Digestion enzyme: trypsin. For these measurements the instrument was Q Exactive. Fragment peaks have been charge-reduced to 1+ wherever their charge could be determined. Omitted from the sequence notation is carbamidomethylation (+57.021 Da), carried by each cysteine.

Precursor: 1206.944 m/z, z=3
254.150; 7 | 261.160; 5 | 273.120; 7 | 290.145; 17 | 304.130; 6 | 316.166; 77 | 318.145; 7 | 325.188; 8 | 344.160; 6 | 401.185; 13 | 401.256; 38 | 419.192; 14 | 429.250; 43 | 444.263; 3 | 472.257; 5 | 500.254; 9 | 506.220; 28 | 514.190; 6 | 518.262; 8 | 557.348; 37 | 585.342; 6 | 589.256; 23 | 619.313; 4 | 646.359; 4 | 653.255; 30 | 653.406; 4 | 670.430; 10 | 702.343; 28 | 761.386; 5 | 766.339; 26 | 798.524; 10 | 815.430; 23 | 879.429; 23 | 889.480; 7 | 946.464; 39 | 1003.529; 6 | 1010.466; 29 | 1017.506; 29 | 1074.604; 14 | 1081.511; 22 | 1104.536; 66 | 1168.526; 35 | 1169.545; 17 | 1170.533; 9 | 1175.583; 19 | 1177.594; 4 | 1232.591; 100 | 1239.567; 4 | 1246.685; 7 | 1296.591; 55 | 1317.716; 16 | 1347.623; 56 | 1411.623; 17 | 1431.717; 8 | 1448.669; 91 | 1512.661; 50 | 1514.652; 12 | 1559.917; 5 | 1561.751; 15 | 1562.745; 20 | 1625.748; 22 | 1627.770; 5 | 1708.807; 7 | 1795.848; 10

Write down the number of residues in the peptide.
It has 34 residues.

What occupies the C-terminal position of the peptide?
R (arginine).

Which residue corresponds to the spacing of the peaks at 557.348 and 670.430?
The observed gap, 113.082, agrees with the residue mass of leucine or isoleucine (L/I), 113.084.

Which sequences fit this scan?
LKPAFIKPYGTVTAANSSFLTDGASAMLIM[Oxidation]SEDR
Conf.: very strong

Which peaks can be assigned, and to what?
290.15 → y2
419.19 → y3
506.22 → y4
653.26 → y5
766.34 → y6
879.43 → y7
1010.47 → y8
1081.51 → y9
1168.53 → y10
1239.57 → y11
1296.59 → y12
1411.62 → y13
1512.66 → y14
1625.75 → y15
557.35 → b5
670.43 → b6
798.52 → b7
273.12 → y2-NH3
401.19 → y3-H2O
589.26 → y5-CH4SO
702.34 → y6-CH4SO
815.43 → y7-CH4SO
946.46 → y8-CH4SO
1017.51 → y9-CH4SO
1104.54 → y10-CH4SO
1232.59 → y12-CH4SO
1347.62 → y13-CH4SO
1448.67 → y14-CH4SO
1561.75 → y15-CH4SO
1795.85 → y17-CH4SO
653.41 → b6-NH3
316.17 → internal PAF
318.15 → internal PYG
429.25 → internal PAFI
444.26 → internal KPAF
518.26 → internal PYGTV
1562.75 → y15-CH4SO isotope